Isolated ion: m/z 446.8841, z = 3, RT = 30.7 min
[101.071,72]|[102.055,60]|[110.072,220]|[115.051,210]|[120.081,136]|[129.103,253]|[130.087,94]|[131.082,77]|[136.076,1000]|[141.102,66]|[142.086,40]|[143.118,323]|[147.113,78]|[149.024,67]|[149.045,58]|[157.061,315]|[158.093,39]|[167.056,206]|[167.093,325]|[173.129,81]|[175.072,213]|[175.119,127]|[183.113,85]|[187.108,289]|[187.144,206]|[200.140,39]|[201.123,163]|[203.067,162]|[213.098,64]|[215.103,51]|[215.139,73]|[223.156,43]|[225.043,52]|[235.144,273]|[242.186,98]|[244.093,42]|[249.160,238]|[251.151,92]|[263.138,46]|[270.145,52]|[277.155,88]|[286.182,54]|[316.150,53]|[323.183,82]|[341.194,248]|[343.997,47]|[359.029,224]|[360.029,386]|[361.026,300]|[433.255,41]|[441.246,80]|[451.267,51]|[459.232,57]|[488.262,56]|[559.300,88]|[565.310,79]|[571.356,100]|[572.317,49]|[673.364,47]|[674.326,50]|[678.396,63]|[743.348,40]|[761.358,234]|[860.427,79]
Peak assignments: 147.113 (y1 +K); 341.194 (y2 +H[Carbamidomethyl]); 488.262 (y3 +F); 559.300 (y4 +A); 674.326 (y5 +D); 761.358 (y6 +S); 860.427 (y7 +V); 203.067 (b2 +SD); 316.150 (b3 +L); 129.103 (y1-18); 130.087 (y1-17); 323.183 (y2-18); 743.348 (y6-18); 175.072 (a2); 110.072 (H immonium); 120.081 (F immonium); 136.076 (Y immonium)
Putative peptide: SDLYVSDAFH[Carbamidomethyl]K
Posterior probability: 0.90
PTMs: carbamidomethylation on H10; Calculated monoisotopic mass: 1337.6252 Da; Intensity explained: 35%; Measured neutral mass: 1337.630 Da; Residues the ladder does not order: S1-D2

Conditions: Taxon: Equus caballus. The sample: material: synovial fluid; extract: native (no depletion). The protease here was trypsin. Instrument of acquisition: Q Exactive.